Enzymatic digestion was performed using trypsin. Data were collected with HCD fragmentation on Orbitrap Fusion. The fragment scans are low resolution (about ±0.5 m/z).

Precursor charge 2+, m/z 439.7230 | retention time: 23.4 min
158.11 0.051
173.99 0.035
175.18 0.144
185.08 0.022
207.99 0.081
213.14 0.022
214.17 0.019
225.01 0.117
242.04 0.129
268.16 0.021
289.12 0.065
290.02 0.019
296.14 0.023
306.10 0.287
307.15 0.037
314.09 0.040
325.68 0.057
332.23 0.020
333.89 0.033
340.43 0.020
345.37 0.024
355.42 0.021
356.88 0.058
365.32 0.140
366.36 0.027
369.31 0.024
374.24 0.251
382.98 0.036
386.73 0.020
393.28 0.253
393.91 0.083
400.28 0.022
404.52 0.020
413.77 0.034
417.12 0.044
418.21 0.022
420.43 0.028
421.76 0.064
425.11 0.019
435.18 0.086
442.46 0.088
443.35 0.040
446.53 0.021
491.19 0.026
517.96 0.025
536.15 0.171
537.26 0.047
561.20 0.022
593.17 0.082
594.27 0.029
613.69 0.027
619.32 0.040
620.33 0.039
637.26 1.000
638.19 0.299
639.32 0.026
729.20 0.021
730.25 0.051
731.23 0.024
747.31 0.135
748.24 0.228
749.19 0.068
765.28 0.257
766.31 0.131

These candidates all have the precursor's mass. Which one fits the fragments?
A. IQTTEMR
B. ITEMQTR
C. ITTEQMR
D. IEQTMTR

A

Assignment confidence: high
Fragment matches: y(1) +R (175.18), y(2) +M (306.10), y(3) +E (435.18), y(4) +T (536.15), y(5) +T (637.26), y(6) +Q (765.28), b(2) +IQ (242.04), y(1)-NH3 (158.11), y(2)-NH3 (289.12), y(3)-H2O (417.12), y(5)-H2O (619.32), y(6)-H2O (747.31), y(6)-NH3 (748.24), y(6)-H2O²⁺ (374.24), b(2)-NH3 (225.01), y(4) M+1 (537.26), y(5) M+1 (638.19), y(6)-NH3 M+1 (749.19), y(6) M+1 (766.31)